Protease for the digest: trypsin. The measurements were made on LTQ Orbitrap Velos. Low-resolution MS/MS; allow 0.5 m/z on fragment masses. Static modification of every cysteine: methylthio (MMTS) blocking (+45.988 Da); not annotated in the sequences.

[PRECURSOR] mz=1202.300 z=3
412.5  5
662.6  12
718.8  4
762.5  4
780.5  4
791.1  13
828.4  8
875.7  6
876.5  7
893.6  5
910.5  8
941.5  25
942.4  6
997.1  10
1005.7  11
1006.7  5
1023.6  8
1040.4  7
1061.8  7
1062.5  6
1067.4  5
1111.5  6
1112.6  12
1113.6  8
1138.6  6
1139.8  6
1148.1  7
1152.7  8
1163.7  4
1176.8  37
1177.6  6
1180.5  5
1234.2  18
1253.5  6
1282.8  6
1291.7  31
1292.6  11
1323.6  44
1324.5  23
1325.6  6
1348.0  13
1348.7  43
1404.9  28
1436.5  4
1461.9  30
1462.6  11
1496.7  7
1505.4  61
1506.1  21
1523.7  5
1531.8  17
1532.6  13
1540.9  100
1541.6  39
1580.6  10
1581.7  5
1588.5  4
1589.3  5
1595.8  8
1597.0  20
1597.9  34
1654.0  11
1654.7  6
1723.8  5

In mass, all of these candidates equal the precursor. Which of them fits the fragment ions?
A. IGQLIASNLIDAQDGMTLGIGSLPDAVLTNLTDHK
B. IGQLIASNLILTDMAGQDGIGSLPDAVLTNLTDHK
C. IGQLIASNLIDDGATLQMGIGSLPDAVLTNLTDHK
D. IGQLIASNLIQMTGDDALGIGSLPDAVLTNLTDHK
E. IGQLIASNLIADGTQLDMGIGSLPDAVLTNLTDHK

IGQLIASNLIDDGATLQMGIGSLPDAVLTNLTDHK, listed as C. The counts of b and y ions that match are 26 for A, 26 for B, 34 for C, 25 for D and 25 for E.

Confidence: 99%
Explained peaks:
662.6 → y12^2
718.8 → y13^2
762.5 → y14^2
780.5 → b8-NH3
791.1 → y15^2
828.4 → y7
910.5 → b9
941.5 → y8
942.4 → y8 M+1
1005.7 → y19^2 or b10-H2O
1023.6 → b10
1040.4 → y9
1111.5 → y10
1112.6 → y21^2
1138.6 → b11
1148.1 → y22^2
1176.8 → y23^2
1234.2 → y24^2
1253.5 → b12
1291.7 → y25^2
1323.6 → y12
1324.5 → y12 M+1
1348.7 → y26^2
1404.9 → y27^2
1461.9 → y28^2
1505.4 → y29^2
1523.7 → y14
1531.8 → y30-H2O^2
1540.9 → y30^2
1580.6 → y15
1581.7 → y15 M+1
1588.5 → y31-H2O^2
1595.8 → b16
1654.0 → y32^2
1723.8 → b17